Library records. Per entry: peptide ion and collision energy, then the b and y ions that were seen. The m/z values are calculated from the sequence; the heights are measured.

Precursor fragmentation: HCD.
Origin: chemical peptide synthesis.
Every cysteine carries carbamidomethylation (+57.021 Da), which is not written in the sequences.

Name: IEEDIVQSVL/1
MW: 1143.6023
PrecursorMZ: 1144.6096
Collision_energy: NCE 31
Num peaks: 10
132.102 29 y1
231.170 29 y2
243.134 341 b2
372.177 145 b3
446.261 55 y4
487.203 999 b4
600.288 425 b5
699.356 208 b6
827.415 52 b7
914.447 42 b8

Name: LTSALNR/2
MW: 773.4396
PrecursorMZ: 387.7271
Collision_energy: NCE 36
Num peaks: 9
175.119 383 y1
215.139 99 b2
280.661 3 y5++
289.162 134 y2
373.208 14 b4
402.246 246 y3
473.283 254 y4
560.315 999 y5
661.363 450 y6

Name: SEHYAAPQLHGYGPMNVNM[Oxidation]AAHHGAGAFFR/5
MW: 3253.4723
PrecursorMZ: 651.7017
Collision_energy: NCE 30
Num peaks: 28
175.119 83 y1
217.082 25 b2
354.141 192 b3
431.720 139 y8++
468.219 28 y13+++
469.256 28 y3
500.249 160 y9++
517.204 48 b4
535.768 94 y10++
567.770 26 b10++
571.286 216 y11++
588.241 47 b5
596.281 40 b11++
597.314 57 y5
644.804 88 y12++
659.278 228 b6
668.352 45 y6
677.812 35 b12++
701.825 316 y13++
706.323 999 b13++
725.373 298 y7
751.359 44 y14++
808.381 83 y15++
820.370 77 b15++
862.432 329 y8
877.391 188 b16++
884.390 40 b8
999.491 100 y9

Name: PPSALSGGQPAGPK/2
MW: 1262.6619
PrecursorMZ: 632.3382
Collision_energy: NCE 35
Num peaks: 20
147.113 999 y1
195.113 186 b2
244.166 608 y2
282.145 146 b3
301.187 576 y3
353.182 203 b4
456.251 63 y10++
466.266 126 b5
469.277 581 y5
553.298 162 b6
583.812 372 y13++
654.357 116 y7
711.378 343 y8
795.400 262 b9
798.410 462 y9
911.495 272 y10
982.532 119 y11
1069.564 262 y12
1117.564 105 b13
1166.616 189 y13

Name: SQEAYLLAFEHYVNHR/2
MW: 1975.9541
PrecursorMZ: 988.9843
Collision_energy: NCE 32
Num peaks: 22
175.119 423 y1
216.098 348 b2
312.178 108 y2
345.140 164 b3
416.178 288 b4
426.221 154 y3
525.289 106 y4
579.241 175 b5
586.783 96 y9++
643.325 93 y10++
688.353 165 y5
692.325 122 b6
781.399 246 y12++
825.411 365 y6
954.454 311 y7
1101.522 694 y8
1172.560 999 y9
1285.644 720 y10
1398.728 400 y11
1561.791 232 y12
1632.828 128 y13
1761.871 143 y14

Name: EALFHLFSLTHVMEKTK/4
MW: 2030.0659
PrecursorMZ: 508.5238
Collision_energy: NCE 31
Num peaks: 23
147.113 250 y1
201.087 26 b2
248.160 164 y2
376.255 94 y3
436.737 348 y7++
487.260 324 y8++
505.298 87 y4
524.285 825 y13+++
543.802 188 y9++
573.308 999 y14+++
587.318 739 y10++
598.298 33 b5
611.003 356 y15+++
634.682 98 y16+++
636.339 446 y5
660.853 531 y11++
717.395 708 y12++
735.407 359 y6
785.924 192 y13++
859.458 25 y14++
872.466 141 y7
973.514 118 y8
1173.630 27 y10

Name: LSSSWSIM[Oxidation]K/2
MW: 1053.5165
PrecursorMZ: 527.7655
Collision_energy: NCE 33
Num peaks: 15
147.113 139 y1
201.123 604 b2
294.148 651 y2
340.675 59 y5++
375.187 54 b4
384.191 12 y6++
407.232 253 y3
427.707 15 y7++
494.264 625 y4
561.267 24 b5
648.299 32 b6
680.344 442 y5
767.376 397 y6
854.408 999 y7
941.440 962 y8

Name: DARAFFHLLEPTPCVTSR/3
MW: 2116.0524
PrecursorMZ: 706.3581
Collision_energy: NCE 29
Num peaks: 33
175.119 23 y1
262.151 9 y2
360.179 151 y6++
363.199 23 y3
410.703 18 y7++
414.210 8 b4
423.206 903 b7++
459.229 136 y8++
462.267 16 y4
479.748 779 b8++
523.750 11 y9++
536.290 340 b9++
561.278 25 b5
600.812 766 b10++
622.298 32 y5
649.338 44 b11++
699.862 43 b12++
705.364 16 y12++
708.346 210 b6
719.350 290 y6
820.398 59 y7
828.404 14 b14++
845.405 215 b7
877.938 6 b15++
887.951 7 y15++
917.451 999 y8
958.489 55 b8
971.978 6 b17++
1046.494 311 y9
1071.573 36 b9
1159.578 253 y10
1200.616 140 b10
1272.662 49 y11

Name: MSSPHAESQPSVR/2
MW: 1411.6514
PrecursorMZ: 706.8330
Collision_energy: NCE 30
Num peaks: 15
175.119 115 y1
458.272 206 y4
505.754 519 y9++
540.224 64 b5
554.281 999 y10++
586.331 48 y5
597.797 224 y11++
611.261 44 b6
641.313 133 y12++
673.363 243 y6
740.303 62 b7
802.405 310 y7
873.442 577 y8
1010.501 253 y9
1107.554 176 y10

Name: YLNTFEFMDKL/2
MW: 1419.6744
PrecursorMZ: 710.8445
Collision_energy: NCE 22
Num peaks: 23
132.102 25 y1
260.197 97 y2
277.155 489 b2
375.224 115 y3
391.198 171 b3
465.225 9 y7++
492.245 103 b4
506.264 108 y4
572.771 81 y9++
629.313 41 y10++
639.314 69 b5
645.297 52 b10++
653.333 160 y5
768.356 81 b6
782.375 236 y6
915.425 45 b7
929.444 280 y7
1030.491 264 y8
1046.465 52 b8
1144.534 999 y9
1161.492 109 b9
1257.618 87 y10
1289.587 29 b10